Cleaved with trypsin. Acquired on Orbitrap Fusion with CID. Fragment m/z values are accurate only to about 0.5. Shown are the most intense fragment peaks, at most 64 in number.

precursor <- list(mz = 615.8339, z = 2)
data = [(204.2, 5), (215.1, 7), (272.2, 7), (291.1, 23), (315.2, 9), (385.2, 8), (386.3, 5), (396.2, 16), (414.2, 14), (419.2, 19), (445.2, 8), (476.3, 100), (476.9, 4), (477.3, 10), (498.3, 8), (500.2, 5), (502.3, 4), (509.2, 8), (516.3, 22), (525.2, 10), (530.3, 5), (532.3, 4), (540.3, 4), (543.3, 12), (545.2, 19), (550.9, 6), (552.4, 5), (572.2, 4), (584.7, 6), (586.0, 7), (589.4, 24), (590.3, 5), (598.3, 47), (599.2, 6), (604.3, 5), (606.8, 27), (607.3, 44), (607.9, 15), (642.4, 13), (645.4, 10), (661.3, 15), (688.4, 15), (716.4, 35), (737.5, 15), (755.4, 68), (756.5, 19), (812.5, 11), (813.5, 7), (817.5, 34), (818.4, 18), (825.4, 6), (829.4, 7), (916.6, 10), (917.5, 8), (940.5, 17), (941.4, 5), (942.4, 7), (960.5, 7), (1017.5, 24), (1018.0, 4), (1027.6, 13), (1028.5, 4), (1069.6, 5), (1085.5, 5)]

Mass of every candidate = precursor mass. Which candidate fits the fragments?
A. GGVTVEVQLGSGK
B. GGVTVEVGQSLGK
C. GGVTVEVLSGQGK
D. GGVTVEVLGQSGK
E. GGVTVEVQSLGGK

D, sequence GGVTVEVLGQSGK.

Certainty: near certain, 99%
Annotated peaks:
mz,ion
204.2,y2
291.1,y3
315.2,b4
396.2,b5-H2O
414.2,b5
419.2,y4
476.3,y5
509.2,y10^2
525.2,b6-H2O
543.3,b6
589.4,y6
590.3,y6 isotope
606.8,prec-H2O^2
642.4,b7
688.4,y7
737.5,b8-H2O
755.4,b8
756.5,b8 isotope
812.5,b9
817.5,y8
818.4,y8 isotope
916.6,y9
917.5,y9 isotope
940.5,b10
941.4,b10 isotope
1017.5,y10
1027.6,b11
1028.5,b11 isotope